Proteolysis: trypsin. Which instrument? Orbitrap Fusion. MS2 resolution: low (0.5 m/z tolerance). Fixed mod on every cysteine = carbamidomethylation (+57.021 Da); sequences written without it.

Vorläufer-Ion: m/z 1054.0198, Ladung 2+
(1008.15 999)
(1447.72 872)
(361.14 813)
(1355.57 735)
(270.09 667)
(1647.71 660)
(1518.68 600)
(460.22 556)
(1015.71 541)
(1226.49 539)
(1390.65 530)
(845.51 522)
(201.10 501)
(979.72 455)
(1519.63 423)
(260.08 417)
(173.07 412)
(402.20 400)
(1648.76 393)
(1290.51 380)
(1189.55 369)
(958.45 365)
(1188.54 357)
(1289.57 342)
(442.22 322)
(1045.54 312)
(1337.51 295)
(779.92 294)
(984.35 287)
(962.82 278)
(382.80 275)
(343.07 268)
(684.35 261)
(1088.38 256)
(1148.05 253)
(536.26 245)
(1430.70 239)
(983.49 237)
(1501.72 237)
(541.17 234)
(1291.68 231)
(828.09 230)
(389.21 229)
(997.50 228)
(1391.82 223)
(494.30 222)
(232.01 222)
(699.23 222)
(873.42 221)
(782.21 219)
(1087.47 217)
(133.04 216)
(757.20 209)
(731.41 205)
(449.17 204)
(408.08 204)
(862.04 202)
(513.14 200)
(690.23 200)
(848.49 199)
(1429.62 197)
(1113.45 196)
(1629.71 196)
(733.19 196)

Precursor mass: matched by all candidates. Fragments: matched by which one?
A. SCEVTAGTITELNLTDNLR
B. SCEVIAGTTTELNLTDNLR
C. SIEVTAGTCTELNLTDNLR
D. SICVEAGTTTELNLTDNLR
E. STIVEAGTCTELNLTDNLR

Select D (SICVEAGTTTELNLTDNLR). Number of matched b and y ions: 6 for A, 10 for B, 7 for C, 14 for D and 6 for E.

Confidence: almost certain
Assignments:
y3: 402.20
y6: 731.41
y7: 845.51
y8: 958.45
y9: 1087.47
y10: 1188.54
y11: 1289.57
y12: 1390.65
y13: 1447.72
y14: 1518.68
y15: 1647.71
b2: 201.10
b3: 361.14
b4: 460.22
y2-H2O: 270.09
y13-H2O: 1429.62
y13-NH3: 1430.70
y14-NH3: 1501.72
y15-H2O: 1629.71
b3-H2O: 343.07
b4-H2O: 442.22
b7-H2O: 699.23
a2: 173.07
y12 13C: 1391.82
y14 13C: 1519.63
y15 13C: 1648.76